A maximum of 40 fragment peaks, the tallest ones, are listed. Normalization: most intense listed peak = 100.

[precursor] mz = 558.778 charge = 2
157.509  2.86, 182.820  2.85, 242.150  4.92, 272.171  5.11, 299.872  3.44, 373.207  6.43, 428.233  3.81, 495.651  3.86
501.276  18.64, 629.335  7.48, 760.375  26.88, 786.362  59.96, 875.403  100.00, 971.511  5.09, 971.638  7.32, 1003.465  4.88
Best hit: LQDMQTQPR
Conf.: very strong
Molecular formula: C45H77N15O16S
Matched intensity: 64%
Bond coverage: 6 of 8
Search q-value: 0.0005
Protein: FtsJ cell division protein (SS50377_13400, V6LSC1)
Stretches of unproven order: T6-Q7, P8-R9
Fragment assignments:
  272.171 y2
  501.276 y4
  629.335 y5
  760.375 y6
  875.403 y7
  1003.465 y8
  242.150 b2

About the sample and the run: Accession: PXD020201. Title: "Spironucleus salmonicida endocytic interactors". The sample under study is from Spironucleus salmonicida. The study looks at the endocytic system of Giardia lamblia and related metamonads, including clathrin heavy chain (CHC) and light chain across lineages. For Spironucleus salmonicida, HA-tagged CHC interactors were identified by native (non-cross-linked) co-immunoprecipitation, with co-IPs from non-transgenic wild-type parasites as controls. Experimental condition: extract: native anti-HA co-immunoprecipitation eluate. Enzyme: trypsin. Instrument of acquisition: Orbitrap Fusion Lumos.